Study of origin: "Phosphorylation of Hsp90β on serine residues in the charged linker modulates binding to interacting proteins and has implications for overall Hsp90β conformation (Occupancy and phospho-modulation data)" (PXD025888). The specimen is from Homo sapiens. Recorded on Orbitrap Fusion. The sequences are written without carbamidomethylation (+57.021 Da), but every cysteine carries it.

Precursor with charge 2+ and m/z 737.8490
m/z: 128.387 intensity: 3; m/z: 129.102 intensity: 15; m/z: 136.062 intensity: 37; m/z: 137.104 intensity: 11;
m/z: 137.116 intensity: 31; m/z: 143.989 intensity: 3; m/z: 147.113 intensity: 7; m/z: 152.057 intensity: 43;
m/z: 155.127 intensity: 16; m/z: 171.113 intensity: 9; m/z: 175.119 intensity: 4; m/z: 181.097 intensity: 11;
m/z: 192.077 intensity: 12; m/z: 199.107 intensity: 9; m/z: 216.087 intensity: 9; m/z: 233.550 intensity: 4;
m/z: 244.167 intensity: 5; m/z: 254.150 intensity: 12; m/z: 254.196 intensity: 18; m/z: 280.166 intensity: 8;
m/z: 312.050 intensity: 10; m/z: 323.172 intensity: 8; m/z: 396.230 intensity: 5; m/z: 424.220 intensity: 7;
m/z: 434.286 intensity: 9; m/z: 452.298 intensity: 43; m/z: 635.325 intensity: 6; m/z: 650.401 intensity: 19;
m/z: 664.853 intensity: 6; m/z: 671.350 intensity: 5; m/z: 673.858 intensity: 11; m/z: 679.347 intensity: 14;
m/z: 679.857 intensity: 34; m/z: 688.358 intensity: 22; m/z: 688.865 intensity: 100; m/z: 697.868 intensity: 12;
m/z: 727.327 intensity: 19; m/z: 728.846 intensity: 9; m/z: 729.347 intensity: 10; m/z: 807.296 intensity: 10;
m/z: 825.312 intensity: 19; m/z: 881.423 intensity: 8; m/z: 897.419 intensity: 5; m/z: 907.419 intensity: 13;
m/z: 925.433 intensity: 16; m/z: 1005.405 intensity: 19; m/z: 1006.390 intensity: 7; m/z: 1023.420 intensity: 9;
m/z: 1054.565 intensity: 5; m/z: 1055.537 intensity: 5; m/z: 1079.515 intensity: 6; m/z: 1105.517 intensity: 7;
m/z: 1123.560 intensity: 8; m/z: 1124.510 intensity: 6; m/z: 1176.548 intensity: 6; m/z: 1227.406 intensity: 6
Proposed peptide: R[Label:13C(6)15N(4)]SS[Phospho]TSSEPTPTVK[Label:13C(6)15N(2)] [0.70]; R[Label:13C(6)15N(4)]S[Phospho]STSSEPTPTVK[Label:13C(6)15N(2)] [0.10]; R[Label:13C(6)15N(4)]SSTS[Phospho]SEPTPTVK[Label:13C(6)15N(2)] [0.10]
Positional isomers that this scan does not fully resolve.
Protein match: Cytospin-A (SPECC1L, Q69YQ0); Residues: 830-842; Organism: Homo sapiens; Neutral mass: 1473.683 Da
Peak annotations for the leading candidate:
y1+	155.127
y2+	254.196
y4+	452.298
y6+	650.401
y10+	1054.565
b2+	254.150
b7+	825.312
b9+	1023.420
y1-H2O+	137.116
y4-H2O+	434.286
b3-H3PO4+	323.172
b4-H3PO4+	424.220
b7-H3PO4+	727.327
b7-H2O+	807.296
b9-H3PO4+	925.433
b9-H2O+	1005.405
b9-NH3+	1006.390
b11-H3PO4+	1123.560
prec-H3PO4++	688.865
prec-H2O++	728.846
prec-NH3++	729.347
internal PT-CO	171.113
internal PT-H2O	181.097
internal PT	199.107